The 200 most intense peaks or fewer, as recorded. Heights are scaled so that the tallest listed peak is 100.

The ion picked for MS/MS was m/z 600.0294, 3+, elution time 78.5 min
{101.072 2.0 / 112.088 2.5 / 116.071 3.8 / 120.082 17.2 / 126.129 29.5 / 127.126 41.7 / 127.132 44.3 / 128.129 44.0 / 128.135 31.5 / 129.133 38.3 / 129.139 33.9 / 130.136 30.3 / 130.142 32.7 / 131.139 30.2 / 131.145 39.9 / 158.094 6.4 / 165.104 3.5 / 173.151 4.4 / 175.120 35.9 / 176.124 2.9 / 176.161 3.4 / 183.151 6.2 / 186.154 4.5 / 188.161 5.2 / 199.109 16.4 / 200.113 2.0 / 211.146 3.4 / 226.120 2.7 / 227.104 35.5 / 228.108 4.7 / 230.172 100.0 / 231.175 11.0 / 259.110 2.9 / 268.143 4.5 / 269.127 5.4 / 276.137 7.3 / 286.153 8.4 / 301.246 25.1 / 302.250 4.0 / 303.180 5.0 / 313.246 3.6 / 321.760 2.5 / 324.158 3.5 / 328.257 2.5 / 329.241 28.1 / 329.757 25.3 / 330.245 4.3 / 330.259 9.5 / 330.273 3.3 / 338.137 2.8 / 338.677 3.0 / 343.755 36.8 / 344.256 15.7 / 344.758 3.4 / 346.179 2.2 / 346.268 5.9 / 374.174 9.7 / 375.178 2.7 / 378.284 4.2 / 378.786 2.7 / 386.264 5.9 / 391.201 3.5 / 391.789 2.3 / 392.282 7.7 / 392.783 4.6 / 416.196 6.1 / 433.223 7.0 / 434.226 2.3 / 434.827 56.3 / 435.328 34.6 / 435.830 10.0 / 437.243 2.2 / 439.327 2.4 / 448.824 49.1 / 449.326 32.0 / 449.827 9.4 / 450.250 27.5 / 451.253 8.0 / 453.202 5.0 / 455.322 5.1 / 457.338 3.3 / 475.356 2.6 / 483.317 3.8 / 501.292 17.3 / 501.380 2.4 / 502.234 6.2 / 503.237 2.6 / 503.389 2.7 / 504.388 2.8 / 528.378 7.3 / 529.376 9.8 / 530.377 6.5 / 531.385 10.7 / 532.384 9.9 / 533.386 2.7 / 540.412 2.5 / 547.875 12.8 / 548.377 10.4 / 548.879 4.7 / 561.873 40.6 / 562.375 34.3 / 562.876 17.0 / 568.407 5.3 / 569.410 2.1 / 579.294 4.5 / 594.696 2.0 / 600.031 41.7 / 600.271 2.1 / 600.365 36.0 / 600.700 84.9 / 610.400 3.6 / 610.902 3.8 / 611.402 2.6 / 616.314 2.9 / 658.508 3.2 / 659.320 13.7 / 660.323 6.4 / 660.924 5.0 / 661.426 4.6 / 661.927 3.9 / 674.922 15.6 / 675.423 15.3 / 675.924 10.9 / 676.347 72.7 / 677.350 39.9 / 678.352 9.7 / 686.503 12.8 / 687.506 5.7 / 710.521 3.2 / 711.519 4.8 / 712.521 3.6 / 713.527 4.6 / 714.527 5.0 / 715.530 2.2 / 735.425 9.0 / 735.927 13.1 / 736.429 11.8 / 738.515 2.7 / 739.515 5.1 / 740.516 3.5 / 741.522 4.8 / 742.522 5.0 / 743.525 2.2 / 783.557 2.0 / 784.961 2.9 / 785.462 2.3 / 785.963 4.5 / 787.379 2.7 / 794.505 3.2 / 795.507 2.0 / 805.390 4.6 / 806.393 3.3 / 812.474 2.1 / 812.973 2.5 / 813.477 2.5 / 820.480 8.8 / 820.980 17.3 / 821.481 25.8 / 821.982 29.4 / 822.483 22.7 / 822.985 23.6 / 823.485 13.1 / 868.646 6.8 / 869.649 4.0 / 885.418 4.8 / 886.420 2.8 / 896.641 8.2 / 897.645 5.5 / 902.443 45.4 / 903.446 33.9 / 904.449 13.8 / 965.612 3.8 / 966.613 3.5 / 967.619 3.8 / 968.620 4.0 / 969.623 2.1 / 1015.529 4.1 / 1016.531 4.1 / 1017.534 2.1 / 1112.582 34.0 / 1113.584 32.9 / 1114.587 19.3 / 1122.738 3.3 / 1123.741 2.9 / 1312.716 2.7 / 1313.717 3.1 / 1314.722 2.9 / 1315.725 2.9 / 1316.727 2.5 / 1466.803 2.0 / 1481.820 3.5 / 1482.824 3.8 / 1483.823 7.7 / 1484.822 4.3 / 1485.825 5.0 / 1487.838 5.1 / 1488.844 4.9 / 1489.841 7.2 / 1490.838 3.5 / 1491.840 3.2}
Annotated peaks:
imm Q	101.07
imm R-NH3	112.09
imm F	120.08
reporter	126.13
reporter	127.13
reporter	127.13
reporter	128.13
reporter	128.14
reporter	129.13
reporter	129.14
reporter	130.14
reporter	130.14
reporter	131.14
reporter	131.15
y1-NH3	158.09
y1	175.12
y1 isotope	176.12
int. PL-CO	183.15
int. PE-CO	199.11
int. PE-CO isotope	200.11
int. PL	211.15
int. PE	227.10
int. PE isotope	228.11
intact tag	230.17
intact tag isotope	231.18
int. FQ	276.14
y2-NH3	286.15
a1	301.25
a1 isotope	302.25
y2	303.18
int. PEP	324.16
b1	329.24
b1 isotope	330.25
y5(2+)	338.68
b2(2+)	343.76
b2(2+) isotope	344.26
b2(2+) 2nd isotope	344.76
int. PEF	374.17
int. PEF isotope	375.18
b3(2+)	392.28
b3(2+) isotope	392.78
y3-NH3	433.22
y3-NH3 isotope	434.23
int. PLPE	437.24
b4(2+)	448.82
b4(2+) isotope	449.33
b4(2+) 2nd isotope	449.83
y3	450.25
y3 isotope	451.25
int. PEPE	453.20
int. K(tmt)P	455.32
int. PEFQ	502.23
int. PEFQ isotope	503.24
b6(2+)	561.87
b6(2+) isotope	562.38
b6(2+) 2nd isotope	562.88
int. K(tmt)PL	568.41
int. K(tmt)PL isotope	569.41
y4	579.29
p(3+)	600.03
int. PEPEF	600.27
p(3+) isotope	600.37
b7(2+)	610.40
b7(2+) isotope	610.90
b7(2+) 2nd isotope	611.40
a2	658.51
y5-NH3	659.32
y5-NH3 isotope	660.32
b8(2+)	674.92
b8(2+) isotope	675.42
b8(2+) 2nd isotope	675.92
y5	676.35
y5 isotope	677.35
y5 2nd isotope	678.35
b2	686.50
b2 isotope	687.51
y10(2+)	735.43
y10(2+) isotope	735.93
y10(2+) 2nd isotope	736.43
b3	783.56
y6-H2O	787.38
y6	805.39
y6 isotope	806.39
a4	868.65
a4 isotope	869.65
y7-NH3	885.42
y7-NH3 isotope	886.42
b4	896.64
b4 isotope	897.65
y7	902.44
y7 isotope	903.45
y7 2nd isotope	904.45
y8	1015.53
y8 isotope	1016.53
y8 2nd isotope	1017.53
y9	1112.58
y9 isotope	1113.58
y9 2nd isotope	1114.59
b6	1122.74
b6 isotope	1123.74
Top candidate: (tmt)-VK(tmt)PLPEPEFQR
Confidence in the match: 99%
Lower-ranked matches: nothing close
Modified residues: a TMT 6/10/11-plex tag on the N-terminus and a TMT 6/10/11-plex tag on K2; Mass error: +6.1 ppm; Explained intensity: 69%; Backbone bonds with an ion: 10 of 10; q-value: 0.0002; Observed mass: 1797.066 Da

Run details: The sample was sourced from Desulfitobacterium hafniense DCB-2. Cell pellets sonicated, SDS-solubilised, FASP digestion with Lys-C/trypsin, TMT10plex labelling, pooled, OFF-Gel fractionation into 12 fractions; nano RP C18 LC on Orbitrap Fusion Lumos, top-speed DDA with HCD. The sample: strain: DCB-2; material: cells; extract: OFF-Gel peptide fraction; fraction: 07. Protease used: trypsin. Data were collected with HCD fragmentation on Orbitrap Fusion Lumos.